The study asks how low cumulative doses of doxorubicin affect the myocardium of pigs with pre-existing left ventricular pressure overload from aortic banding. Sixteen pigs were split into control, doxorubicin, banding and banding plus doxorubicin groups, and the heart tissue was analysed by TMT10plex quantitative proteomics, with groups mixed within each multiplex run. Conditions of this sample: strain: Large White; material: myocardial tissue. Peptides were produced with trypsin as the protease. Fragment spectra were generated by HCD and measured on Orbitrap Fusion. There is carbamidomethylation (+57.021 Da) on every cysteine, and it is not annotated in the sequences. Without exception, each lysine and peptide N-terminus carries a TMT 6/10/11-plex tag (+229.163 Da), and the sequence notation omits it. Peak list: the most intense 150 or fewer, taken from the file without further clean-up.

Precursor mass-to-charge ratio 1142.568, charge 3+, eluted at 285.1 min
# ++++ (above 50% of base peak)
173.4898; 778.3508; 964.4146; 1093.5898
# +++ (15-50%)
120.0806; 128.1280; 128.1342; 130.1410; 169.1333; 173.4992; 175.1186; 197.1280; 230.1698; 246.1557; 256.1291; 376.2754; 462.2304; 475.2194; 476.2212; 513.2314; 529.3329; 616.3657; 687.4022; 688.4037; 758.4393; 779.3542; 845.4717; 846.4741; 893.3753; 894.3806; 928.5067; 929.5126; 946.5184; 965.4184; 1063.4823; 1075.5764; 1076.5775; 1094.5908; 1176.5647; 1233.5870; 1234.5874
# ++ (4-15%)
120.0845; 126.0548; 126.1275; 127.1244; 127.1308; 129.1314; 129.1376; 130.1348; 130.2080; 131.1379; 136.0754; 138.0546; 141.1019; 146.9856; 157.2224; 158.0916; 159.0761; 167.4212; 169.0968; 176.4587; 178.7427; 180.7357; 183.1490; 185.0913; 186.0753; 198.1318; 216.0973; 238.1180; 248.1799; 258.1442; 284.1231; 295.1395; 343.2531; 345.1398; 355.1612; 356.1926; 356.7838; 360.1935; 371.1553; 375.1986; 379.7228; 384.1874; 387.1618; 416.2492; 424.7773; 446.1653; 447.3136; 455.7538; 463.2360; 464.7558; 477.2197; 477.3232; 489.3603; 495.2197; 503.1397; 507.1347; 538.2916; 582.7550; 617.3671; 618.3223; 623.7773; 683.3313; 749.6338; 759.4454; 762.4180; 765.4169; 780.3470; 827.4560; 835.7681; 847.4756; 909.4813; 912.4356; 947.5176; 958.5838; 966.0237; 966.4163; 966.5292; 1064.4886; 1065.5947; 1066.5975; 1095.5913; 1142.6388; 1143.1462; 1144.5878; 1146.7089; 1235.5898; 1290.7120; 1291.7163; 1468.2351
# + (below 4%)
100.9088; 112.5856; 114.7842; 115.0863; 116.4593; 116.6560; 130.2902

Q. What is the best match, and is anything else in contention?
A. WLSAASTFPVYDPASGAELGLVADCGVSEAR, confident

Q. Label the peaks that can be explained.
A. F immonium 120.08, reporter ion 126.13, reporter ion 127.12, reporter ion 127.13, reporter ion 128.13, reporter ion 128.13, reporter ion 129.13, reporter ion 129.14, reporter ion 130.13, reporter ion 130.14, reporter ion 131.14, Y immonium 136.08, internal PA-CO 141.10, y1-NH3 158.09, internal SA 159.08, internal PA 169.10, internal PV-CO 169.13, y1 175.12, internal PV 197.13, internal PV isotope 198.13, internal ASG 216.10, cleaved tag 230.17, internal PAS-H2O 238.12, y2 246.16, internal PAS 256.13, internal DPA 284.12, internal SGAE 345.14, internal PVY 360.19, internal DPAS 371.16, y3 375.20, internal PASGA 384.19, b1 416.25, y4 462.23, y4 isotope 463.24, internal PVYD 475.22, internal PVYD isotope 476.22, internal PVYD 2nd isotope 477.22, internal PASGAE 513.23, b2 529.33, b3 616.37, b3 isotope 617.37, y6 618.32, b4 687.40, b4 isotope 688.40, b5 758.44, b5 isotope 759.45, y7 778.35, y7 isotope 779.35, b6-H2O 827.46, b6 845.47, b6 isotope 846.47, b6 2nd isotope 847.48, y8 893.38, y8 isotope 894.38, b7-H2O 928.51, b7-H2O isotope 929.51, b7 946.52, b7 isotope 947.52, y9 964.41, y9 isotope 965.42, y9 2nd isotope 966.42, y10 1063.48, y10 isotope 1064.49, a8 1065.59, a8 isotope 1066.60, b8-H2O 1075.58, b8-H2O isotope 1076.58, b8 1093.59, b8 isotope 1094.59, b8 2nd isotope 1095.59, y11 1176.56, y12 1233.59, y12 isotope 1234.59, y12 2nd isotope 1235.59

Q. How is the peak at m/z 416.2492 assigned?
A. You are looking at b1 at m/z 416.2492, which corresponds to the first residue (W), charge 1+.

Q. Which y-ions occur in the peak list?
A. y1, y2, y3, y4, y6, y7, y8, y9, y10, y11 and y12.

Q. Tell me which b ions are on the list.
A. b1, b2, b3, b4, b5, b6, b7 and b8.